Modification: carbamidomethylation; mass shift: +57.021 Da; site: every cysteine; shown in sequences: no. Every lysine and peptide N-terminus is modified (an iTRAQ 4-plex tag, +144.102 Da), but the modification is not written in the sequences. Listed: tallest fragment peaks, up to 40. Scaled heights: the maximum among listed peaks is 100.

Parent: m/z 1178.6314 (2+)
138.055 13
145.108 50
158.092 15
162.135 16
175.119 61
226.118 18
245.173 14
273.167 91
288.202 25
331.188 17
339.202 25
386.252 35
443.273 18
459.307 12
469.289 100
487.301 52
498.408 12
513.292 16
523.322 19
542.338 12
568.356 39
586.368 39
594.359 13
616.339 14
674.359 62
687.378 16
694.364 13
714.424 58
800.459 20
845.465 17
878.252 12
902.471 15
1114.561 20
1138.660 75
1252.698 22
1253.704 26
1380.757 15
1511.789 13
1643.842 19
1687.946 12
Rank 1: QLTVQMMQNPQILAALQER
ID confidence: confident
Modifications: only the fixed ones; Chemical formula: C98[13C]3H174N29[15N]O30S2; Calculated mass: 2355.2525 Da; Intensity explained: 75%; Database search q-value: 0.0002; From protein: Nucleosome assembly protein 1-like 1 (Nap1l1, P28656); Protein positions: 37-55; Taxon: Mus musculus; Measured neutral mass: 2355.248 Da
Fragment matches:
175.119,y1+
616.339,y5+
687.378,y6+
800.459,y7+
1138.660,y10+
1252.698,y11+
1380.757,y12+
1511.789,y13+
273.167,b1+
386.252,b2+
487.301,b3+
586.368,b4+
714.424,b5+
845.465,b6+
158.092,y1-NH3+
469.289,b3-H2O+
568.356,b4-H2O+
245.173,a1+
459.307,a3+
226.118,internal PQ
339.202,internal PQI
523.322,internal PQILA
594.359,internal PQILAA
145.108,intact tag
1253.704,y11+ 13C

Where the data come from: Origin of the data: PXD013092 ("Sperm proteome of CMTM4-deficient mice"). Taxon: Mus musculus. Sample details: material: sperm; itraq mix: Cmtm4 knockout and wild type. Enzyme used for proteolysis: trypsin. MS instrument: Q Exactive.